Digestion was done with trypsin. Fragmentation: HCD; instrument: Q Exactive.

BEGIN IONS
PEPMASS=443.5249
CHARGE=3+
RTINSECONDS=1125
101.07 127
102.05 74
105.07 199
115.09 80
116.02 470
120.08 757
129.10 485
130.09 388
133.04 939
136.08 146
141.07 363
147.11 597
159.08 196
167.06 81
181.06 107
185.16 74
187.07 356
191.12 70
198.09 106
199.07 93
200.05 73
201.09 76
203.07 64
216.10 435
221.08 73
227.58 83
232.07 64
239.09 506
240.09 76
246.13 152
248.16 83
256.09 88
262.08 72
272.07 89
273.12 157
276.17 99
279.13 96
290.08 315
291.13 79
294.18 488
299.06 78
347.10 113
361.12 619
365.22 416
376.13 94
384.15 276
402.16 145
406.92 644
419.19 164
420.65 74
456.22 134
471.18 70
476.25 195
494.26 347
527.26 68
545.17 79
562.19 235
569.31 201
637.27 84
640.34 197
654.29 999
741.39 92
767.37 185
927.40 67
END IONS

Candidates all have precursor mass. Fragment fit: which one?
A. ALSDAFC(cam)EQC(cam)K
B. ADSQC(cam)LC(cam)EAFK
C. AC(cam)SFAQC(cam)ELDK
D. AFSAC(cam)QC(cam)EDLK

B, i.e. ADSQC(cam)LC(cam)EAFK.

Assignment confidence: confident, 99%
Peak assignments: y1 at 147.11, y2 at 294.18, y3 at 365.22, y4 at 494.26, y5 at 654.29, y6 at 767.37, y7 at 927.40, b2 at 187.07, b4 at 402.16, b5 at 562.19, y1-H2O at 129.10, y1-NH3 at 130.09, y2-H2O at 276.17, y4-H2O at 476.25, y5-NH3 at 637.27, b3-H2O at 256.09, b4-H2O at 384.15, b5-NH3 at 545.17, a2 at 159.08, internal SQ-H2O at 198.09, internal EA at 201.09, internal DS at 203.07, internal SQ at 216.10, internal C(cam)E-CO at 262.08, internal C(cam)E-H2O at 272.07, internal C(cam)E at 290.08, internal C(cam)EA at 361.12, internal SQC(cam) at 376.13, Imm-Q at 101.07, Imm-E at 102.05, Imm-F at 120.08, Imm-C(cam) at 133.04